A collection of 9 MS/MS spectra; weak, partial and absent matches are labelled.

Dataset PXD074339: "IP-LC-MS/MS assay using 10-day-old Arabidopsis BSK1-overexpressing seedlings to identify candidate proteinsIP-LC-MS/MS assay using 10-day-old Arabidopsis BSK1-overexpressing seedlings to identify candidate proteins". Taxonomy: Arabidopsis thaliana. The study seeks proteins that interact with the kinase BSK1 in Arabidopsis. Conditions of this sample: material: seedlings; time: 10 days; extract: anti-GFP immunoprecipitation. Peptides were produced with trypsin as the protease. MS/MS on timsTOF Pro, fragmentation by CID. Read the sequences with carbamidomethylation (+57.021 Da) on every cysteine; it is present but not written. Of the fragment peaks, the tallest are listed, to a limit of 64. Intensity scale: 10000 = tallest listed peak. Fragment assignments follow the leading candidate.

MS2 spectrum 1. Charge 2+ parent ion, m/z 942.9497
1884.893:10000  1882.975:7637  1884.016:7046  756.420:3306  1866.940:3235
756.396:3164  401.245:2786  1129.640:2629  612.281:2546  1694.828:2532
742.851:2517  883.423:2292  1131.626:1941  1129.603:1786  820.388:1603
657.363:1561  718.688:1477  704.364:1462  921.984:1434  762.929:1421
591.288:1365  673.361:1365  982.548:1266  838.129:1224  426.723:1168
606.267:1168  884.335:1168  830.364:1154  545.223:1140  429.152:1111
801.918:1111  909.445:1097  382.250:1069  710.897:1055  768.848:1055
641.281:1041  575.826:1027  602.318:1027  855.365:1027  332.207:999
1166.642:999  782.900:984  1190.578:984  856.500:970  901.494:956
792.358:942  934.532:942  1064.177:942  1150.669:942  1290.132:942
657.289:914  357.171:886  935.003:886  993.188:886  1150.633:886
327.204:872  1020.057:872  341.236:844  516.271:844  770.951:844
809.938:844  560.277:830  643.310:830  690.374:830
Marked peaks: no ion series assigned
Suggested sequence: no peptide assigned
Precursor neutral mass: 1883.885 Da

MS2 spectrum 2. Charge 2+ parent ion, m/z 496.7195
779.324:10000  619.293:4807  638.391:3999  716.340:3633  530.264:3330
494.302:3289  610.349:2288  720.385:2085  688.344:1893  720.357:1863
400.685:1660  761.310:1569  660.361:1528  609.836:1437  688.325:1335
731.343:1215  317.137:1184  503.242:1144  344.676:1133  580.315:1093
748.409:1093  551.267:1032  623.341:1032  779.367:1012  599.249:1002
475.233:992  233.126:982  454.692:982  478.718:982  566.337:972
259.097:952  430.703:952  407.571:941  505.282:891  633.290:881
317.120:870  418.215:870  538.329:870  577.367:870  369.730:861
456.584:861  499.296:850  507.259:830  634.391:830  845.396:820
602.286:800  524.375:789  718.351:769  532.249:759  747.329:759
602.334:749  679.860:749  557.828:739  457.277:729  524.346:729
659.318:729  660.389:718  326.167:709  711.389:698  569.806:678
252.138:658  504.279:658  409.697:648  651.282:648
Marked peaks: no ion series assigned
Suggested sequence: no reliable match
Precursor neutral mass: 991.424 Da

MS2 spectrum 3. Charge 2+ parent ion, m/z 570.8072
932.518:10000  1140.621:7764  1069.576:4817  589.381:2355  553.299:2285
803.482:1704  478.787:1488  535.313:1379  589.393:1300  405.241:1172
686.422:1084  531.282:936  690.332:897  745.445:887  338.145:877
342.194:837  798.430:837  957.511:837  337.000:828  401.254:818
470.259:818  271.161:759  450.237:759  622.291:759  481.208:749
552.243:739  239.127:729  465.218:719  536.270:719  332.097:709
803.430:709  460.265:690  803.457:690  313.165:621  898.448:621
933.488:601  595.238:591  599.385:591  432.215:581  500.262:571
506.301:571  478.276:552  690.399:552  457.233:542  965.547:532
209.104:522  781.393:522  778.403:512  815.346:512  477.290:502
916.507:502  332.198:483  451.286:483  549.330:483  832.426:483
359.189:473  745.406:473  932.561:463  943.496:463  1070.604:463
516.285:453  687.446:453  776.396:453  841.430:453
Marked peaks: 803.46 (y7+), 932.52 (y8+ +E), 1069.58 (y9+ +H), 209.10 (b2+ +AH), 338.15 (b3+ +E), 552.24 (b5+ +VD), 778.40 (b7+ +IL), 457.23 (int EVDI), 481.21 (int HEVD)
Suggested sequence: AHEVDILTSR (prob. 50%)
Precursor neutral mass: 1139.600 Da

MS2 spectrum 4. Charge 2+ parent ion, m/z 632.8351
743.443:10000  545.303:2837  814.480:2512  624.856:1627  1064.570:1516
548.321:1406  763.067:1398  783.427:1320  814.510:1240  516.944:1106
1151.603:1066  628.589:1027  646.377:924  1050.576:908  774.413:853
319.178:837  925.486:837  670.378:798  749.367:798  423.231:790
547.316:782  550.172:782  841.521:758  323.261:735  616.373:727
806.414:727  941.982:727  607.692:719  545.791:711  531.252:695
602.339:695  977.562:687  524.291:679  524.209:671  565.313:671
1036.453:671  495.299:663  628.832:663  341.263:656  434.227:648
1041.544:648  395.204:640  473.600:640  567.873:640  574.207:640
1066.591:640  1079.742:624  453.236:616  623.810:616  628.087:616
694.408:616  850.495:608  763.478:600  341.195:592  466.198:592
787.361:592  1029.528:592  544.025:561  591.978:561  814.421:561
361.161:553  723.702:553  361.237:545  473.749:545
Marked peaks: no ion series assigned
Suggested sequence: no reliable match
Precursor neutral mass: 1263.656 Da

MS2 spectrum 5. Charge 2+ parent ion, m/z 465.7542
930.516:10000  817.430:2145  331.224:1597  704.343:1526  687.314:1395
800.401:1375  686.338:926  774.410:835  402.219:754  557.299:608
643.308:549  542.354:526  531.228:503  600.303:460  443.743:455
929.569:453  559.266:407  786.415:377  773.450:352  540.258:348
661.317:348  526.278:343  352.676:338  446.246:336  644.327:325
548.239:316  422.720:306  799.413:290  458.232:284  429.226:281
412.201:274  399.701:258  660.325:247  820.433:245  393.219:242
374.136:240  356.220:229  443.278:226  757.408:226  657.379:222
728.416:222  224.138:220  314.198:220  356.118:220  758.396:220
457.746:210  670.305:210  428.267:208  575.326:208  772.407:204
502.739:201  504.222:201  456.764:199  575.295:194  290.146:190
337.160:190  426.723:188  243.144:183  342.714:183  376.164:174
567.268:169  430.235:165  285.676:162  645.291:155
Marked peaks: 331.22 (y2+ +RR), 446.25 (y3+ +D), 575.30 (y4+ +E), 704.34 (y5+ +E), 352.68 (y5++), 817.43 (y6+ +I), 356.22 (b3+ +IIE), 600.30 (b5+ +ED), 314.20 (y2-NH3+), 429.23 (y3-NH3+), 686.34 (y5-H2O+), 687.31 (y5-NH3+), 799.41 (y6-H2O+), 800.40 (y6-NH3+), 930.52 (precursor+)
Suggested sequence: IIEEDRR (prob. 90%)
Precursor error: +0.9 ppm
Precursor neutral mass: 929.494 Da

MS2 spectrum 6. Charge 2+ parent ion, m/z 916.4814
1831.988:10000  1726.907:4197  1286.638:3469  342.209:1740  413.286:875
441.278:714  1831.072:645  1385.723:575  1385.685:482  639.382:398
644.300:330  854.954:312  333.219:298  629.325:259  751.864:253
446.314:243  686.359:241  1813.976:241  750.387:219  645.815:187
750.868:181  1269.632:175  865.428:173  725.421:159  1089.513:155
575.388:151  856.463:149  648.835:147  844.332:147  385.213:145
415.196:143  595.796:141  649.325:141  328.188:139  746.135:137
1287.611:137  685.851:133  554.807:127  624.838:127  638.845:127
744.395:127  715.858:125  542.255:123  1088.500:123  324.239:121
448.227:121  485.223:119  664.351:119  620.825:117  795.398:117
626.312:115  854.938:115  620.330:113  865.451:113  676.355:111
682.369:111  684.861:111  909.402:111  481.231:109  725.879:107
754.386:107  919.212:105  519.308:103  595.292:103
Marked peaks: no ion series assigned
Suggested sequence: none found
Precursor neutral mass: 1830.948 Da

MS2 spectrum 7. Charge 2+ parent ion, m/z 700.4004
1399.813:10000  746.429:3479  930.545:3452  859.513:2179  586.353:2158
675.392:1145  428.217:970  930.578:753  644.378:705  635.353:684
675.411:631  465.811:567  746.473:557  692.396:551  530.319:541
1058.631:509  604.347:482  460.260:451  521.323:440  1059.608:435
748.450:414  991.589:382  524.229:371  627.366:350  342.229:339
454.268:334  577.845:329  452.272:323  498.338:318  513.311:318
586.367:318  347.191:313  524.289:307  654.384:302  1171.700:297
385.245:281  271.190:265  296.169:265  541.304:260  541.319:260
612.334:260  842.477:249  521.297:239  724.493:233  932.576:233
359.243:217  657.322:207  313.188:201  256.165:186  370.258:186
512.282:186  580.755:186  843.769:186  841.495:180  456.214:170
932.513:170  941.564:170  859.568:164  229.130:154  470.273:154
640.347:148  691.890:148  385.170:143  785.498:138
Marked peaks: 460.26 (y4+), 675.39 (y6+ +SK), 746.43 (y7+ +A), 859.51 (y8+ +L), 930.55 (y9+ +A), 1171.70 (y11+ +LQ), 586.35 (y11++), 470.27 (b4+), 541.30 (b5+ +A), 841.50 (y8-H2O+), 842.48 (y8-NH3+), 521.30 (y10-NH3++), 577.85 (y11-NH3++), 635.35 (y12-NH3++), 604.35 (b12-H2O++), 513.31 (a5+), 691.89 (precursor-NH3++), 1399.81 (precursor+)
Suggested sequence: IDLQALASKLDGR (prob. 90%)
Precursor error: +2.3 ppm
Species: Arabidopsis thaliana
Precursor neutral mass: 1398.786 Da

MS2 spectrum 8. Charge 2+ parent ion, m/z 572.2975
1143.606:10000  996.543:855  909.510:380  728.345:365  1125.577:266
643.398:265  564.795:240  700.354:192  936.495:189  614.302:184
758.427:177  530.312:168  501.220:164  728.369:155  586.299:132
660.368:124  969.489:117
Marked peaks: 530.31 (y5+), 758.43 (y7+ +VE), 614.30 (b5+), 728.35 (b6+ +N), 969.49 (b9+ +LGA), 700.35 (a6+), 1143.61 (precursor+)
Suggested sequence: WQAVENLGAR (prob. 75%)
Precursor neutral mass: 1142.580 Da

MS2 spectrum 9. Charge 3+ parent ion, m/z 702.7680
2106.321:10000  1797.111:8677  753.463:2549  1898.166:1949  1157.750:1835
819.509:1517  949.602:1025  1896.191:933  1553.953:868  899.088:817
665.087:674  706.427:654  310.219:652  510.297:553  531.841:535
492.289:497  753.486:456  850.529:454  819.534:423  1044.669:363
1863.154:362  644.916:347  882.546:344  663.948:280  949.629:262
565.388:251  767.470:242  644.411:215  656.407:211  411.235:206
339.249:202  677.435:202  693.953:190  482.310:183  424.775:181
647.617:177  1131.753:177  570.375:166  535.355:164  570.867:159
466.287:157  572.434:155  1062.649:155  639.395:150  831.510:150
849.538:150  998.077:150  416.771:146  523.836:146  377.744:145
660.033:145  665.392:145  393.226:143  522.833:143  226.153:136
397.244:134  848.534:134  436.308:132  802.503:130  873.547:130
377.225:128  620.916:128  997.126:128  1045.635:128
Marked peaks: no ion series assigned
Suggested sequence: none found
Precursor neutral mass: 2105.282 Da